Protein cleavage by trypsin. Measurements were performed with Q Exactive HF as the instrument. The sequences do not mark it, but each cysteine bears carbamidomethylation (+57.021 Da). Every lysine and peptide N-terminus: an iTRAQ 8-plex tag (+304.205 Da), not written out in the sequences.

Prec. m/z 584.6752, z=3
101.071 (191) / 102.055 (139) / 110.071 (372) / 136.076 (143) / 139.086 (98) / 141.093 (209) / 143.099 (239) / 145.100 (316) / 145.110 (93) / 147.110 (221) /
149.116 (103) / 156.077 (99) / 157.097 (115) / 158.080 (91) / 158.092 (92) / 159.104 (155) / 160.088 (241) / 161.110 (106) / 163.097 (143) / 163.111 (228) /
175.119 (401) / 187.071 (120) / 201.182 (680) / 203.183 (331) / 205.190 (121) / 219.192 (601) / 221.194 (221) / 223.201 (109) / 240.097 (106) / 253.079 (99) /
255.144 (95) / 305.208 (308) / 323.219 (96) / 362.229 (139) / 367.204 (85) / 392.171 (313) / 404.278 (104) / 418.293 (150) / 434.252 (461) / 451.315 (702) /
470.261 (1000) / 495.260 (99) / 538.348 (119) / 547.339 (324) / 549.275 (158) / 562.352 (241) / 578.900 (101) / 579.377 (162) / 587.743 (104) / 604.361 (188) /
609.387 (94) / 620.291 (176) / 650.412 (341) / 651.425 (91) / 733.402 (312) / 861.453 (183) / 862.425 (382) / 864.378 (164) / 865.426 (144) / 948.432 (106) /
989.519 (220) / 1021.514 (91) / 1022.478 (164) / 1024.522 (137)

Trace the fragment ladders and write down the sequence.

The 3+ precursor ion, m/z 584.6752, has neutral mass 1751.004 Da.

y series | from C-terminus | start H2O + H+ (19.018):
y1 451.315: +432.297 = K(+304.21)
y2 579.377: +128.062 = Q
y3 650.412: +71.035 = A
From the last y ion to the intact peptide (MH+): 1101.60 = a gap that this step does not resolve

Reading the b ions from the N-terminus, with a proton (1.007) as the start:
b1 434.252: +433.245 = E with the terminal +304.21
b2 547.339: +113.087 = L/I
b3 604.361: +57.022 = G
b4 733.402: +129.041 = E
b5 861.453: +128.051 = Q
b6 989.519: +128.066 = Q

Given the precursor mass, the b ion at 989.519 and the y ion at 650.412 break bonds that are 113.09 apart: L/I

The matching peptide is ELGEQQLAQK; 1751.004 Da is its calculated mass. The masses do not tell L from I, so that choice is not read from the ladders.

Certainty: 99%
Assigned peaks:
mz,ion
451.32,y1
579.38,y2
650.41,y3
434.25,b1
547.34,b2
604.36,b3
733.40,b4
861.45,b5
989.52,b6
562.35,y2-NH3
101.07,Q immonium
102.06,E immonium